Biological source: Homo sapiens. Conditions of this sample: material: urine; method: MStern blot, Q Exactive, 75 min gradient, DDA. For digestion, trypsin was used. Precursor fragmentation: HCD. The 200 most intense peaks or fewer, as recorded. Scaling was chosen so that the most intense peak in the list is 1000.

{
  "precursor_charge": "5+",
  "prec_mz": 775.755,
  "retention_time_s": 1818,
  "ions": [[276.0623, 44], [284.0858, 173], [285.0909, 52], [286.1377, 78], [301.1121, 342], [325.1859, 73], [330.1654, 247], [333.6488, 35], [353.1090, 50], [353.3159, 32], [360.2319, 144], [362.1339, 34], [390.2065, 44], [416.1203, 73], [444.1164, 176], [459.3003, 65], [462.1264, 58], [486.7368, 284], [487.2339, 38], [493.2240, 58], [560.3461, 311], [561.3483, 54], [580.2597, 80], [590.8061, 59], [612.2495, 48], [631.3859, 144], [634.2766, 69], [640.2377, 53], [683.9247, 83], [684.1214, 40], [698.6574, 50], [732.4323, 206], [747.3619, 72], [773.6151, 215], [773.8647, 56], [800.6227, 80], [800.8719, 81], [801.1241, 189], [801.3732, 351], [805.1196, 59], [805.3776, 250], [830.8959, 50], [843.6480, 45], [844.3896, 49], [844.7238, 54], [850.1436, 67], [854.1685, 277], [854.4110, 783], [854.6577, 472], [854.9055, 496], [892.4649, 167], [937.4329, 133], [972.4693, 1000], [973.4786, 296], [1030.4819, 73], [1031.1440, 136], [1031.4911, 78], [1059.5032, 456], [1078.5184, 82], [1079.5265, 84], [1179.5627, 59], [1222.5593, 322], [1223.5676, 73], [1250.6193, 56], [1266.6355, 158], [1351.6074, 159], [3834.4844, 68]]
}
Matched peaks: 360.23: y3 +GKR, 459.30: y4 +V, 560.35: y5 +T, 631.39: y6 +A, 732.43: y7 +T, 892.46: y8 +C(+57.02), 1078.52: y10 +GE, 1179.56: y11 +T, 1250.62: y12 +A, 801.37: y22^3, 1030.48: y28^3, 462.13: b4, 580.26: b11^2, 284.09: b3-H2O, 444.12: b4-H2O, 640.24: b6-H2O, 325.19: internal PVQ, 285.09: b3-H2O isotope, 561.35: y5 isotope, 1079.53: y10 isotope
Sequences that fit:
1. EGDC(+57.02)PVQSGKTWQDC(+57.02)EYKDAAKAATGEC(+57.02)TATVGKR, 0.90
Mods: carbamidomethylation on C4, carbamidomethylation on C15 and carbamidomethylation on C28; Protein's organism: Homo sapiens